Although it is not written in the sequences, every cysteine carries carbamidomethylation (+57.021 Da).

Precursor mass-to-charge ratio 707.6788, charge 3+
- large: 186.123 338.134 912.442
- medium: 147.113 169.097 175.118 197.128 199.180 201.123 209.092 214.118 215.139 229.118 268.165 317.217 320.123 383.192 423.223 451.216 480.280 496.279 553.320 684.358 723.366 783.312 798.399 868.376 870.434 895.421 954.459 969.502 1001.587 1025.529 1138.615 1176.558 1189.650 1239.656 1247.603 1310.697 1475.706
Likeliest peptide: not identified
Observed mass: 2120.015 Da

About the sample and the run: Species: Streptococcus mutans serotype C. The sample: material: cytoplasmic membrane; medium: Terleckyj defined medium; genotype: srtA deletion. Peptides were produced with trypsin as the protease. Data acquired on Q Exactive HF.